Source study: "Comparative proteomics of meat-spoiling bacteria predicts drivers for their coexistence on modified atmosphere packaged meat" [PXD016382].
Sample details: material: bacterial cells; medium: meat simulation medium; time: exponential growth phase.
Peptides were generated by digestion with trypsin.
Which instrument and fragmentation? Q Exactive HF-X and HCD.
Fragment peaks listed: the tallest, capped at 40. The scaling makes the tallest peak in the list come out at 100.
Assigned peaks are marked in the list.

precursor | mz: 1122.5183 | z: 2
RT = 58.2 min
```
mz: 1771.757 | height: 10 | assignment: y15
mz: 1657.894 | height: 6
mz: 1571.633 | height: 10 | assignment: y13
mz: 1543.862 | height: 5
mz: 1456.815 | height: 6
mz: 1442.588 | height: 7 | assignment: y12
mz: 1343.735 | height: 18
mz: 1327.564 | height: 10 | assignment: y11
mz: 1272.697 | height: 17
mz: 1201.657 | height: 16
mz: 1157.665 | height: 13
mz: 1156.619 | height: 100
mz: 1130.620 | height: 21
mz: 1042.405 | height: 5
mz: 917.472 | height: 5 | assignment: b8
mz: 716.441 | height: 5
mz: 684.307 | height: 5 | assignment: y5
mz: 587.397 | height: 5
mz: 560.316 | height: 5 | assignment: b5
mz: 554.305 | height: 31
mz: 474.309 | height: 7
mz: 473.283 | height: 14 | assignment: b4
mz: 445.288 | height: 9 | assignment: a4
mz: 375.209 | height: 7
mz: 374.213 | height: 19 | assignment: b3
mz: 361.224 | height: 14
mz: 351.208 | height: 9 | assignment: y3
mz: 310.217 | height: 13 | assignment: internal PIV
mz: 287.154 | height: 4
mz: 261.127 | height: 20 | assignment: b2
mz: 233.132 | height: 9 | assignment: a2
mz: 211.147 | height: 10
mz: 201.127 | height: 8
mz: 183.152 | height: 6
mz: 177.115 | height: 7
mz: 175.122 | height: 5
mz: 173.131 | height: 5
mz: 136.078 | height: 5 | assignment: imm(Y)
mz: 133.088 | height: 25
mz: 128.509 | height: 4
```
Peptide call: YPIVSIEDGLDENDW[+31.9898]DGFK
How sure: probable
Not ruled out: none in contention
Precursor error: +14.0 ppm; Matched intensity: 30%; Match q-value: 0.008; Protein's organism: Brochothrix thermosphacta; Observed mass: 2243.022 Da; Stretches of unproven order: Y1-P2, G9-D14, W15-D16, G17-K19